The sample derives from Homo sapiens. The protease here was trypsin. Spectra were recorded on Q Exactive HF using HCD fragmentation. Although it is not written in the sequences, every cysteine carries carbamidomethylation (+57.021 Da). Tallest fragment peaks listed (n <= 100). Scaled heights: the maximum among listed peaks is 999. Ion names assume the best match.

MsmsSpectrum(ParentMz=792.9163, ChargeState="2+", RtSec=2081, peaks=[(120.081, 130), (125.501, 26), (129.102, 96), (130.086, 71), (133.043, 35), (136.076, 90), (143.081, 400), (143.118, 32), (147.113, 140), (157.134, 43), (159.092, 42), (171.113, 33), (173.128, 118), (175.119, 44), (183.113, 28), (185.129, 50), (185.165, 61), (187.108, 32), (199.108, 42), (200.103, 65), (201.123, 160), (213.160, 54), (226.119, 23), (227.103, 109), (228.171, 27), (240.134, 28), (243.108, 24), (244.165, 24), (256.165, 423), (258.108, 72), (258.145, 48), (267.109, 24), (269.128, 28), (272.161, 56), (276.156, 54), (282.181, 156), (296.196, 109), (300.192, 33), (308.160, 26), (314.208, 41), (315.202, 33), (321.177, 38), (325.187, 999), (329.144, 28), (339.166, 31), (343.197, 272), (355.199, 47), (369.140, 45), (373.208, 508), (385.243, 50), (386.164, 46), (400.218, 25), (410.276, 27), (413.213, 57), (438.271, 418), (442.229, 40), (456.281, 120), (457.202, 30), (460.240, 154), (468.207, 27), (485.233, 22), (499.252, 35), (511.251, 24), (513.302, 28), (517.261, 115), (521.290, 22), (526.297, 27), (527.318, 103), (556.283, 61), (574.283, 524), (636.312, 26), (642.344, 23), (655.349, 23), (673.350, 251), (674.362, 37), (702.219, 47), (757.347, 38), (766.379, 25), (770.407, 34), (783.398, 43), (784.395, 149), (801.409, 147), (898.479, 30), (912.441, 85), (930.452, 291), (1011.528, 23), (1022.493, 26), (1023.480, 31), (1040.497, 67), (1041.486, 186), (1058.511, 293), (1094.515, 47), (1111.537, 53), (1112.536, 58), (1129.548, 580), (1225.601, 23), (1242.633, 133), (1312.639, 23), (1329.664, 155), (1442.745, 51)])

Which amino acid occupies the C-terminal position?
K (lysine).

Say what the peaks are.
129.10 y1-18, 130.09 y1-17, 143.08 b1, 147.11 y1, 157.13 internal-LA-28, 173.13 internal-LS-28, 183.11 internal-LS-18, 185.13 internal-LA, 199.11 internal-PE-28, 200.10 internal-AQ, 201.12 internal-LS, 227.10 internal-PE, 228.17 a2, 256.17 b2, 258.11 internal-QE, 258.15 y2-18, 272.16 internal-SLA, 276.16 y2, 296.20 internal-LSL-18, 314.21 internal-LSL, 315.20 a3, 325.19 b3-18, 329.14 internal-AQE, 343.20 b3, 355.20 y3-18, 373.21 y3, 385.24 internal-LSLA, 386.16 internal-QEQ, 400.22 internal-SLAQ, 438.27 b4-18, 442.23 y4-18, 456.28 b4, 457.20 internal-AQEQ, 460.24 y4, 485.23 internal-QEQV, 499.25 y5-18, 517.26 y5, 527.32 b5, 574.28 y6, 673.35 y7, 783.40 y8-18, 784.40 precursor-17^2+, 801.41 y8, 912.44 y9-18, 930.45 y9, 1040.50 y10-18, 1041.49 y10-17, 1058.51 y10, 1111.54 y11-18, 1112.54 y11-18 13C, 1129.55 y11, 1225.60 y12-17, 1242.63 y12, 1312.64 y13-17, 1329.66 y13, 1442.75 y14

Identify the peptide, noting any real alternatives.
  [Carbamyl]-VLSLAQEQVGGSPEK (90%)

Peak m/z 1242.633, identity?
It is y12 at m/z 1242.633: the last 12 residues (LAQEQVGGSPEK), charge 1+.

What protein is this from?
Complement C4-A (C4A, P0C0L4), residues 1085 to 1099 (other genes whose proteins hold it: 1).